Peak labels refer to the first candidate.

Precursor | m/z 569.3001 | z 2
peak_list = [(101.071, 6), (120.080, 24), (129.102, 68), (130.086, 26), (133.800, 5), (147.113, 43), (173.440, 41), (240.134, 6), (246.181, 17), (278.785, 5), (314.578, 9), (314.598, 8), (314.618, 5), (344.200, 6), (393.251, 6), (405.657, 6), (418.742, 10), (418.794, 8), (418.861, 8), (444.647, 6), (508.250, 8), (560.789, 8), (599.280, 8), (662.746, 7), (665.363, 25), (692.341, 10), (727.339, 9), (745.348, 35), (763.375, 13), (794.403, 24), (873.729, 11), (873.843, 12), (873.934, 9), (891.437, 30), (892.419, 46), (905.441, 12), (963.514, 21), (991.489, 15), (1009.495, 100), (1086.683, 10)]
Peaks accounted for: [(147.11, "y1 +K"), (246.18, "y2 +V"), (393.25, "y3 +F"), (665.36, "y6 +GSQ"), (794.40, "y7 +E"), (1009.50, "y9 +SQ"), (745.35, "b7"), (892.42, "b8 +F"), (991.49, "b9 +V"), (129.10, "y1-18"), (130.09, "y1-17"), (905.44, "y8-17"), (599.28, "b6-18"), (727.34, "b7-18"), (560.79, "precursor-17^2"), (101.07, "imm(Q)"), (120.08, "imm(F)")]
Possible peptides: {"KSQEGSQFVK": "99%"}
Chemical formula: C49H80N14O17
Theoretical neutral mass: 1136.5826 Da
Mass error: +2.7 ppm
Share of listed intensity explained: 65%
Bond coverage: 6 of 9
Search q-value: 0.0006
From protein: Eukaryotic peptide chain release factor subunit 1 (ETF1, P62495)
Residues: 395-404
Organism: Homo sapiens
Measured neutral mass: 1136.586 Da
Order not fixed by the main ion series: S2-Q3, G5-Q7

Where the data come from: The sample was obtained from Homo sapiens. The peptides were analyzed without enzymatic digestion. Acquisition instrument: Orbitrap Fusion.